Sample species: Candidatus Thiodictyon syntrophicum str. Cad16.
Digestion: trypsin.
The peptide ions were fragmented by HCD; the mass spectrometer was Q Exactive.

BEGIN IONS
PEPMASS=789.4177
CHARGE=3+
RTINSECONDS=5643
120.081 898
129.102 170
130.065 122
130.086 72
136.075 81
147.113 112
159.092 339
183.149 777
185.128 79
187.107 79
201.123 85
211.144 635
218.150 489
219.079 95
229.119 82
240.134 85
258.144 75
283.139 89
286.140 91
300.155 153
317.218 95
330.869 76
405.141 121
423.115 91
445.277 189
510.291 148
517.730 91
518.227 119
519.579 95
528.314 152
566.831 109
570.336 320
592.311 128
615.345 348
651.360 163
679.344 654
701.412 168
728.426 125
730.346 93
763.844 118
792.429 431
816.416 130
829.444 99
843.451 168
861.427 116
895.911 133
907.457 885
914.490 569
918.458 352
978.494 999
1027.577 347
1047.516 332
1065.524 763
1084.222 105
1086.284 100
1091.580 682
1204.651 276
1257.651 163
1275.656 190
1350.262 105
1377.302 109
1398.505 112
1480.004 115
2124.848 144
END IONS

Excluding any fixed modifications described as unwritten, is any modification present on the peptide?
Yes. Modification list: oxidation on M17.

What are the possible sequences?
EKFDVEIGFPIIADLSM[Oxidation]QVAK
Conf.: 0.99

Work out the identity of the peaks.
| m/z | ion |
|---|---|
| 147.113 | y1 |
| 218.150 | y2 |
| 317.218 | y3 |
| 445.277 | y4 |
| 592.311 | y5 |
| 679.344 | y6 |
| 792.429 | y7 |
| 907.457 | y8 |
| 978.494 | y9 |
| 1091.580 | y10 |
| 1204.651 | y11 |
| 651.360 | y12(2+) |
| 258.144 | b2 |
| 861.427 | b7 |
| 918.458 | b8 |
| 1065.524 | b9 |
| 1275.656 | b11 |
| 129.102 | y1-H2O |
| 130.086 | y1-NH3 |
| 201.123 | y2-NH3 |
| 528.314 | y5-CH4SO |
| 615.345 | y6-CH4SO |
| 728.426 | y7-CH4SO |
| 843.451 | y8-CH4SO |
| 914.490 | y9-CH4SO |
| 1027.577 | y10-CH4SO |
| 240.134 | b2-H2O |
| 730.346 | b6-H2O |
| 1047.516 | b9-H2O |
| 1257.651 | b11-H2O |
| 183.149 | internal-PI-CO |
| 185.128 | internal-IA |
| 211.144 | internal-PI |
| 229.119 | internal-VE |
| 300.155 | internal-EIG |
| 510.291 | internal-PIIAD |
| 120.081 | immonium F |

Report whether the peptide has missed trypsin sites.
1; cleavage was missed after K2.

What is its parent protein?
Peroxiredoxin (THSYN_19150, A0A2K8UB96), residues 94 to 114.

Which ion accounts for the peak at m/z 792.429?
The peak at m/z 792.429 comes from y7, that is, the last 7 residues (LSMQVAK), charge 1+.

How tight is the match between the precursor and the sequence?
Error +3.1 ppm vs. calculated m/z 789.4153.